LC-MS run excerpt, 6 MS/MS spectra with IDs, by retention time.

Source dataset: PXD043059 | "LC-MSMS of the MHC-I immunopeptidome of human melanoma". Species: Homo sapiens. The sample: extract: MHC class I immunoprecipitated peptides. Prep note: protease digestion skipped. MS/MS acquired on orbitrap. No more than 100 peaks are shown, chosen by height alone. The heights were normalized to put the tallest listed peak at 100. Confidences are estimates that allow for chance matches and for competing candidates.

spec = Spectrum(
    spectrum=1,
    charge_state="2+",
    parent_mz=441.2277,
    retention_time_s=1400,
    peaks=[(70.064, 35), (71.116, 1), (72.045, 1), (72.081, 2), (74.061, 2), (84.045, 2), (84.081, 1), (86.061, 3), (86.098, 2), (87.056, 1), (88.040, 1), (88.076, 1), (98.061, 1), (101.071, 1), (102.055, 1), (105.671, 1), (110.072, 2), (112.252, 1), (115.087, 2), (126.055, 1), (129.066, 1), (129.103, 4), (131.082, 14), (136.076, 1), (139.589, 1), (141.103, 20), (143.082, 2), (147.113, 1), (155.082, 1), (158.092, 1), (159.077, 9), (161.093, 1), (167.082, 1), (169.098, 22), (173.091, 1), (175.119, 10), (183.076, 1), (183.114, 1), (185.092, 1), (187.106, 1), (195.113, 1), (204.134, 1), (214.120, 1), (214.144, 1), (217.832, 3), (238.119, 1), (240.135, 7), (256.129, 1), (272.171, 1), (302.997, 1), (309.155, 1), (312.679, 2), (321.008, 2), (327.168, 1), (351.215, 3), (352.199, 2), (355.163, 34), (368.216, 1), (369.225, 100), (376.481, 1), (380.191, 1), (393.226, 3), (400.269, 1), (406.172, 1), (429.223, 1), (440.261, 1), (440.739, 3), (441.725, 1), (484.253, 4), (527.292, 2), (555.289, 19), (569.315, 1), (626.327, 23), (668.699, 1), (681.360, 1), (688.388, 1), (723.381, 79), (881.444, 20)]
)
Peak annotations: 175.119 is y1 | 272.171 is y2 | 369.225 is y3 | 484.253 is y4 | 555.289 is y5 | 626.327 is y6 | 723.381 is y7 | 159.077 is b2 | 256.129 is b3 | 327.168 is b4 | 158.092 is y1-NH3 | 351.215 is y3-H2O | 352.199 is y3-NH3 | 238.119 is b3-H2O | 309.155 is b4-H2O | 380.191 is b5-H2O | 131.082 is a2 | 881.444 is parent | 115.087 is int. AA-CO | 141.103 is int. AP-CO | 143.082 is int. AA | 169.098 is int. AP | 195.113 is int. PP | 240.135 is int. APA | 355.163 is int. PAAD | 70.064 is P immonium | 88.040 is D immonium
Best candidate: SAPAADPPR (99%)
Molecular formula: C37H60N12O13
Bonds covered: 7 of 8

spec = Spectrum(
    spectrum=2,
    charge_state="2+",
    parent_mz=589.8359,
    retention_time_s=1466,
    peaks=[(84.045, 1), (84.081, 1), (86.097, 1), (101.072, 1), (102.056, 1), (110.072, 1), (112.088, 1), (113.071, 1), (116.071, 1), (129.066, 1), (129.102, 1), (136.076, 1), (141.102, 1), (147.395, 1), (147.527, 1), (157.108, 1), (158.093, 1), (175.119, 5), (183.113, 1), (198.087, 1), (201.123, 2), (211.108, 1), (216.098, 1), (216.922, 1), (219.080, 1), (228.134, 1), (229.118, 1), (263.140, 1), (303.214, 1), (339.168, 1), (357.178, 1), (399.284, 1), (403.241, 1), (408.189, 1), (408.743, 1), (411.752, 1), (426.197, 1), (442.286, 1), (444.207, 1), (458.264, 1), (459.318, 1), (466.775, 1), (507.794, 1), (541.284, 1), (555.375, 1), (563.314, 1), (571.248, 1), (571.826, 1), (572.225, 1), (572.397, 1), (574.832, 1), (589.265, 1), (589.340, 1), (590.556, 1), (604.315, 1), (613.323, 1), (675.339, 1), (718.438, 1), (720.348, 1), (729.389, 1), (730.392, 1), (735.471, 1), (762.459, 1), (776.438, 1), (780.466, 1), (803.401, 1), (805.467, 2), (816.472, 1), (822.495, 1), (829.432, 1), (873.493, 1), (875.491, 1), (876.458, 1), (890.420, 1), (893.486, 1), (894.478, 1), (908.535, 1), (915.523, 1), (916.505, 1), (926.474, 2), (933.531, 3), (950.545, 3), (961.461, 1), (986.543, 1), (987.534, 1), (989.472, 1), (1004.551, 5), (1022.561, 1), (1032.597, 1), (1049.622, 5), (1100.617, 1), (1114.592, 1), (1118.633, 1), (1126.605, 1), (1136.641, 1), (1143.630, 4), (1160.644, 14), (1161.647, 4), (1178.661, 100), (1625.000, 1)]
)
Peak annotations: 175.119 is y1 | 303.214 is y2 | 459.318 is y3 | 572.397 is y4 | 735.471 is y5 | 822.495 is y6 | 411.752 is y6++ | 950.545 is y7 | 1049.622 is y8 | 229.118 is b2 | 357.178 is b3 | 444.207 is b4 | 720.348 is b6 | 876.458 is b7 | 1004.551 is b8 | 157.108 is y1-H2O | 158.093 is y1-NH3 | 442.286 is y3-NH3 | 555.375 is y4-NH3 | 718.438 is y5-NH3 | 805.467 is y6-NH3 | 403.241 is y6-NH3++ | 933.531 is y7-NH3 | 466.775 is y7-H2O++ | 1032.597 is y8-NH3 | 211.108 is b2-H2O | 339.168 is b3-H2O | 426.197 is b4-H2O | 986.543 is b8-H2O | 987.534 is b8-NH3 | 102.056 is a1 | 201.123 is a2 | 1178.661 is parent | 84.045 is E-H2O immonium | 84.081 is K-NH3 immonium | 86.097 is L/I immonium | 101.072 is Q immonium | 112.088 is R-NH3 immonium | 136.076 is Y immonium
Best candidate: EVQSYIRKR (90%)
Molecular formula: C51H87N17O15
Bonds covered: 8 of 8

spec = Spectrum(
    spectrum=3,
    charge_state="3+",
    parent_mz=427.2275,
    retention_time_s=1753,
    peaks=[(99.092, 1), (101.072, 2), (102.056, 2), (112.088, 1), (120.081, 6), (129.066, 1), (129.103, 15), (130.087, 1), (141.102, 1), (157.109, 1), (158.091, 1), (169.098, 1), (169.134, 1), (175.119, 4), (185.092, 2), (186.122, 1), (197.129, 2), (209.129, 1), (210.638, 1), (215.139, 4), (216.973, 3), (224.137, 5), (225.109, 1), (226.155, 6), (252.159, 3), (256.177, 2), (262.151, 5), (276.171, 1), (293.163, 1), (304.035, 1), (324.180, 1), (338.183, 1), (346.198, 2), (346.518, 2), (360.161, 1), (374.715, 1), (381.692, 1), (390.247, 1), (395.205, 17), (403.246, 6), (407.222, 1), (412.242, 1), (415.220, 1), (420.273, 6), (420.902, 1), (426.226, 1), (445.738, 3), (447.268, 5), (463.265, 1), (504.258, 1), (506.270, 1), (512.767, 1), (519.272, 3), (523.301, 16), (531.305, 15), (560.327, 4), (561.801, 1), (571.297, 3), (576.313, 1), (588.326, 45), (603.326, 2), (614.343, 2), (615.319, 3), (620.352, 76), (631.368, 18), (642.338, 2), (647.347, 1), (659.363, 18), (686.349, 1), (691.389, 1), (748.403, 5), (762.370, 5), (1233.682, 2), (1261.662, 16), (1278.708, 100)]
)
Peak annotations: 175.119 is y1 | 262.151 is y2 | 390.247 is y3 | 447.268 is y4 | 224.137 is y4++ | 576.313 is y5 | 647.347 is y6 | 324.180 is y6++ | 762.370 is y7 | 381.692 is y7++ | 445.738 is y8++ | 519.272 is y9++ | 346.518 is y9+++ | 157.109 is y1-H2O | 158.091 is y1-NH3 | 615.319 is b5-H2O | 686.349 is b6-H2O | 102.056 is a1 | 215.139 is a2 | 112.088 is R-NH3 immonium | 120.081 is F immonium
Best candidate: ELFKDAEGKSR (90%)
Molecular formula: C55H90N16O19
Bonds covered: 9 of 10

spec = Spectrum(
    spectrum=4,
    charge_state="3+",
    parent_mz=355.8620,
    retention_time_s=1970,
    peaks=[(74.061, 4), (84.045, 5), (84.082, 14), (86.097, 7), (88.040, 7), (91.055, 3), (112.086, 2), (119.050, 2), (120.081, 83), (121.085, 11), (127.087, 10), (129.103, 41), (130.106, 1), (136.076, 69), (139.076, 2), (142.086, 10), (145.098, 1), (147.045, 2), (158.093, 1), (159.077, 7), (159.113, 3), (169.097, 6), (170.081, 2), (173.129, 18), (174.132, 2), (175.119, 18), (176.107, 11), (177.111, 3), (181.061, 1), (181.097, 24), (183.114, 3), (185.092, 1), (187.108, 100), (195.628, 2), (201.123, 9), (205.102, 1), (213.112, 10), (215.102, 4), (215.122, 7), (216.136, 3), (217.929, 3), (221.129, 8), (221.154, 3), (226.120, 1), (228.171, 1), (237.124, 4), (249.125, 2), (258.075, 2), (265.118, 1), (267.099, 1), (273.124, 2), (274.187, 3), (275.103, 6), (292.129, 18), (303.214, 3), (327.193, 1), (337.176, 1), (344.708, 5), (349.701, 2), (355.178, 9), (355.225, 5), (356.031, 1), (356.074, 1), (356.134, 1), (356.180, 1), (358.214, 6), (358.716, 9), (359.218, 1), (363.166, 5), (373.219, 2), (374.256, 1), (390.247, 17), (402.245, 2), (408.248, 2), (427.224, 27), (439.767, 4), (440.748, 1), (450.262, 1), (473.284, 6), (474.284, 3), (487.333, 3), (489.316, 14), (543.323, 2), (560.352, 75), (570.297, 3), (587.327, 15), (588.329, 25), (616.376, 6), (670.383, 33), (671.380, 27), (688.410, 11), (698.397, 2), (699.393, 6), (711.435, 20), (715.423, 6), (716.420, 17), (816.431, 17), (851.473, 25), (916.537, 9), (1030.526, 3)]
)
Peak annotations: 175.119 is y1 | 303.214 is y2 | 390.247 is y3 | 195.628 is y3++ | 489.316 is y4 | 560.352 is y5 | 688.410 is y6 | 344.708 is y6++ | 851.473 is y7 | 215.102 is b2 | 158.093 is y1-NH3 | 373.219 is y3-NH3 | 543.323 is y5-NH3 | 88.040 is a1 | 187.108 is a2 | 363.166 is int. YQA | 84.045 is Q-NH3 immonium | 84.082 is K-NH3 immonium | 112.086 is R-NH3 immonium | 136.076 is Y immonium
Best candidate: DVYQAVSKR (99%)
Molecular formula: C46H76N14O15
Bonds covered: 7 of 8

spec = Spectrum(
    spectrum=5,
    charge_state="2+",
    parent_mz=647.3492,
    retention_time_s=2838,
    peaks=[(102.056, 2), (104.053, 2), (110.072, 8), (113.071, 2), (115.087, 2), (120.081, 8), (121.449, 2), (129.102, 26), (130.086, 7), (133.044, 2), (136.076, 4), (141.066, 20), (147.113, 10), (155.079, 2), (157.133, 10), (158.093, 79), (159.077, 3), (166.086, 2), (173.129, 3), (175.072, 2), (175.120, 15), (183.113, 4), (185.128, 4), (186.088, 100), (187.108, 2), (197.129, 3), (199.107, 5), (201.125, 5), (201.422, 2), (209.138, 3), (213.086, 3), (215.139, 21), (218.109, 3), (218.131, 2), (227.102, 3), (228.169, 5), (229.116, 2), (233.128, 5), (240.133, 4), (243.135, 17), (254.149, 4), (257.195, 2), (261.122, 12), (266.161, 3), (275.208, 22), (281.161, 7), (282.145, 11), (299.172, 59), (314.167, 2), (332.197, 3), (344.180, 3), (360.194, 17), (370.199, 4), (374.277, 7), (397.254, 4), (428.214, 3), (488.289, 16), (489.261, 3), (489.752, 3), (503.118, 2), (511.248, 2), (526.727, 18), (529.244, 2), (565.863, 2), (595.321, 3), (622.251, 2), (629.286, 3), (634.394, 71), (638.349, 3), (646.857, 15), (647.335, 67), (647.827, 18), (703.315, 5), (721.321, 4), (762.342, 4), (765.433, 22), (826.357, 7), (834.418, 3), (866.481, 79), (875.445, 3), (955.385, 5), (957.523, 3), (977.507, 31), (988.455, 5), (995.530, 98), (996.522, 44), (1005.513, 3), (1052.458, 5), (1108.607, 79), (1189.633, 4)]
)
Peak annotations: 147.113 is y1 | 275.208 is y2 | 374.277 is y3 | 634.394 is y5 | 765.433 is y6 | 866.481 is y7 | 995.530 is y8 | 1108.607 is y9 | 186.088 is b2 | 299.172 is b3 | 428.214 is b4 | 129.102 is y1-H2O | 130.086 is y1-NH3 | 257.195 is y2-H2O | 977.507 is y8-H2O | 489.261 is y8-H2O++ | 489.752 is y8-NH3++ | 281.161 is b3-H2O | 282.145 is b3-NH3 | 511.248 is b5-H2O | 158.093 is a2 | 638.349 is parent-H2O++ | 157.133 is int. AI-CO | 185.128 is int. AI | 215.139 is int. IE-CO | 228.169 is int. VK | 233.128 is int. PY-CO | 243.135 is int. IE | 261.122 is int. PY | 344.180 is int. IET | 360.194 is int. PYV | 488.289 is int. PYVK | 102.056 is E immonium | 104.053 is M immonium | 136.076 is Y immonium
Best candidate: NAIETMPYVKK (99%)
Molecular formula: C58H96N14O17S
Bonds covered: 8 of 10

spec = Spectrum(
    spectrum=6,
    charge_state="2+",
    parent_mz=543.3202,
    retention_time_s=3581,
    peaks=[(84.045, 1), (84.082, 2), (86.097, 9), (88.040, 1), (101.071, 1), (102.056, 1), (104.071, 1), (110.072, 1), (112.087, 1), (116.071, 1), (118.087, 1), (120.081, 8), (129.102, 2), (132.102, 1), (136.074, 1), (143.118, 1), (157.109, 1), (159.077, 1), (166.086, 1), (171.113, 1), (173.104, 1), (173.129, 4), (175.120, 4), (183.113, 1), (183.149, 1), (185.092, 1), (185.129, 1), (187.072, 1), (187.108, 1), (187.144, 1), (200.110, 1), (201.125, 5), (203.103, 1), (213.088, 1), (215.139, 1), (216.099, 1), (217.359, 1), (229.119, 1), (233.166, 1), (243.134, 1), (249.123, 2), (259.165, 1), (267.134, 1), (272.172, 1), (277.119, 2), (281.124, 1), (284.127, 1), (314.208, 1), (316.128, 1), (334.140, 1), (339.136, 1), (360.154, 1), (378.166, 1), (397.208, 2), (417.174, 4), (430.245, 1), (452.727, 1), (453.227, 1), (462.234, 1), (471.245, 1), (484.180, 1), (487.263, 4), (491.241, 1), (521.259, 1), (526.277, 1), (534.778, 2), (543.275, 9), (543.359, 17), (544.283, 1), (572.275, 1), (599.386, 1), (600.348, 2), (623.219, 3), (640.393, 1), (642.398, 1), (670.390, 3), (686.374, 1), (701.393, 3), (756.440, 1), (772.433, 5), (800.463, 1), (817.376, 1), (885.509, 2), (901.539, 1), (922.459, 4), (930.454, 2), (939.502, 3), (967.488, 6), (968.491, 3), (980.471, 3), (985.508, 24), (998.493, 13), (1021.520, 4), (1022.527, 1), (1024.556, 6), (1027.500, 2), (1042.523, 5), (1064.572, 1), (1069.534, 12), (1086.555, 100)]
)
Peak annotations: 175.120 is y1 | 430.245 is y4 | 487.263 is y5 | 600.348 is y6 | 701.393 is y7 | 772.433 is y8 | 885.509 is y9 | 201.125 is b2 | 314.208 is b3 | 599.386 is b6 | 157.109 is y1-H2O | 183.113 is b2-H2O | 173.129 is a2 | 86.097 is L/I immonium | 112.087 is R-NH3 immonium
Best candidate: SIIATIGPASR (90%)
Molecular formula: C47H84N14O15
Bonds covered: 7 of 10